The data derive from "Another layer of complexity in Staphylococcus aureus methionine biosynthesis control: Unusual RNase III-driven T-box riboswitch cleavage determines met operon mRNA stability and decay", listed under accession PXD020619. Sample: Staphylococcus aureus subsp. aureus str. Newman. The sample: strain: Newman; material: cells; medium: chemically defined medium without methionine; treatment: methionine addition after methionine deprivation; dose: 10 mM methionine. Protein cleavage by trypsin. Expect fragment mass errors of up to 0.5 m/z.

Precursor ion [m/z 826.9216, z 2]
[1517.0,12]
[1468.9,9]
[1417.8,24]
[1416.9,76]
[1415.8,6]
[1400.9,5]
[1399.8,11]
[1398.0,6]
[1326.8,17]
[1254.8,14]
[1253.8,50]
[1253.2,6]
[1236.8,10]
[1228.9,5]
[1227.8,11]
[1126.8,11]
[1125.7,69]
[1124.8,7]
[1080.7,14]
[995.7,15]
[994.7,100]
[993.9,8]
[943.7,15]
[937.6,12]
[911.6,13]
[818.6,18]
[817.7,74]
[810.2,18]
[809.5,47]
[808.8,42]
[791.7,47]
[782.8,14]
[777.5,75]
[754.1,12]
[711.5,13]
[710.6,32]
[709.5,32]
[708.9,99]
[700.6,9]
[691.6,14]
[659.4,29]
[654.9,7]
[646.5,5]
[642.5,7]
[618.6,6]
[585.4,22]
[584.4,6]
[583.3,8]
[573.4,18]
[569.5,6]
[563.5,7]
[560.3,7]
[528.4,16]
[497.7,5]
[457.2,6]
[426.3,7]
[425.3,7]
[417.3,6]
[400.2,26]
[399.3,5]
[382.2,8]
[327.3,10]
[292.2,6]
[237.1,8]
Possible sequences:
1. VHYQMGLNHFVAAR(+10)	99%
Molecular formula: C68[13C]6H111N19[15N]4O18S
Calculated monoisotopic mass: 1651.8281 Da
Precursor error: +0.3 ppm
Intensity explained: 66%
Taxon: Staphylococcus aureus
Observed mass: 1651.829 Da
Stretches of unproven order: L7-N8
Identified fragments: 237.1: b2, 327.3: y3, 382.2: b3-H2O, 400.2: b3, 426.3: y4, 528.4: b4, 563.5: y10(2+), 573.4: y5, 642.5: b5-NH3, 659.4: b5, 708.9: y12(2+), 777.5: y13(2+), 817.7: prec-H2O(2+), 937.6: y8, 943.7: b8, 994.7: y9, 995.7: y9 iso1, 1080.7: b9, 1125.7: y10, 1126.8: y10 iso1, 1227.8: b10, 1228.9: b10 iso1, 1236.8: y11-NH3, 1253.8: y11, 1254.8: y11 iso1, 1326.8: b11, 1398.0: b12, 1399.8: y12-NH3, 1400.9: y12-NH3 iso1, 1416.9: y12, 1417.8: y12 iso1, 1468.9: b13